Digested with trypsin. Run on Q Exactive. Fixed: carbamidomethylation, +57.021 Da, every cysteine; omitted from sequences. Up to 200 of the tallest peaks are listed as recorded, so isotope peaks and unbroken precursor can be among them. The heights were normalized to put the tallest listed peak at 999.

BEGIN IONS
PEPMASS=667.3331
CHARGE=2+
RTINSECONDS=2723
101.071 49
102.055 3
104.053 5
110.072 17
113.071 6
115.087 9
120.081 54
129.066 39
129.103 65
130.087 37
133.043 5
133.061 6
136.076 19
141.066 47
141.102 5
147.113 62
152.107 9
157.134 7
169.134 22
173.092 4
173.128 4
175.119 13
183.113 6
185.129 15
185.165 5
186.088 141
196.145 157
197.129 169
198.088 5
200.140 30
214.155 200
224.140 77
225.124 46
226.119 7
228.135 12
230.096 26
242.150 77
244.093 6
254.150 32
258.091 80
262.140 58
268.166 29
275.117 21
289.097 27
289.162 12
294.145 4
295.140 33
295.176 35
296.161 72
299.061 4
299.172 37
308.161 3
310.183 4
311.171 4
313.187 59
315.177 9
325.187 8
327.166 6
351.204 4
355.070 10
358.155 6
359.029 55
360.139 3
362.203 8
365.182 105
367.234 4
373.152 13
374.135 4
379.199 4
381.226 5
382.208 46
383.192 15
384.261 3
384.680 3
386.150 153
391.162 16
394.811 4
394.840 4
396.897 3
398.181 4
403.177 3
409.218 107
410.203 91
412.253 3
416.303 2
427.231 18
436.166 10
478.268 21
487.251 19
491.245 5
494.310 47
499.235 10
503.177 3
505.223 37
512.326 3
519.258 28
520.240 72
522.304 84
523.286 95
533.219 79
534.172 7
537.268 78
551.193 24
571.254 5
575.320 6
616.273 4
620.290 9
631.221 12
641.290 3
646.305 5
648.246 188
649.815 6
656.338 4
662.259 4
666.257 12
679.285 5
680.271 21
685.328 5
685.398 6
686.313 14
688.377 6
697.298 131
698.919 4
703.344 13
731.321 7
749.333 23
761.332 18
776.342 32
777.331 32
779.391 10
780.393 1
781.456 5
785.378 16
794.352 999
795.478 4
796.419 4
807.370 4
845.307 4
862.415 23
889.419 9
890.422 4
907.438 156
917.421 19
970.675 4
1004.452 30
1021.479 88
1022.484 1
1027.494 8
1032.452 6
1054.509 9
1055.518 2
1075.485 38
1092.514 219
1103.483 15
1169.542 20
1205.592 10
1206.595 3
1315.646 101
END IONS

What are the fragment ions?
147.11 = y1+ +K; 262.14 = y2+ +D; 537.27 = y4+ +QF; 697.30 = y5+ +C; 794.35 = y6+ +P; 907.44 = y7+ +L; 1021.48 = y8+ +N; 1092.51 = y9+ +A; 1205.59 = y10+ +L; 242.15 = b2+ +QL; 313.19 = b3+ +A; 427.23 = b4+ +N; 129.10 = y1-H2O+; 130.09 = y1-NH3+; 519.26 = y4-H2O+; 520.24 = y4-NH3+; 679.29 = y5-H2O+; 680.27 = y5-NH3+; 776.34 = y6-H2O+; 777.33 = y6-NH3+; 889.42 = y7-H2O+; 1004.45 = y8-NH3+; 1075.49 = y9-NH3+; 224.14 = b2-H2O+; 225.12 = b2-NH3+; 295.18 = b3-H2O+; 296.16 = b3-NH3+; 409.22 = b4-H2O+; 410.20 = b4-NH3+; 522.30 = b5-H2O+; 523.29 = b5-NH3+; 779.39 = b7-H2O+; 1054.51 = b9-H2O+; 1169.54 = b10-H2O+; 101.07 = a1+; 214.16 = a2+; 157.13 = internal LA-CO; 185.13 = internal LA; 186.09 = internal AN; 200.14 = internal NL-CO; 228.14 = internal NL; 230.10 = internal PC-CO; 258.09 = internal PC; 289.10 = internal CQ; 299.17 = internal LAN; 325.19 = internal NLP; 386.15 = internal PCQ; 391.16 = internal QFD; 412.25 = internal LANL; 436.17 = internal CQF; 499.24 = internal LPCQ; 533.22 = internal PCQF; 551.19 = internal CQFD; 648.25 = internal PCQFD; 120.08 = imm F; 133.04 = imm C(cam); 780.39 = b7-H2O+ isotope; 890.42 = y7-H2O+ isotope; 1022.48 = y8+ isotope; 1055.52 = b9-H2O+ isotope; 1206.60 = y10+ isotope

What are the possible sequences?
QLANLPCQFDK (almost certain, 99%)

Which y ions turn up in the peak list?
y1, y2, y4, y5, y6, y7, y8, y9 and y10.

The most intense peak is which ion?
The annotation at m/z 794.352 is y6+, which stands for the last 6 residues (PCQFDK), charge 1+.

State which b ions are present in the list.
b2, b3 and b4.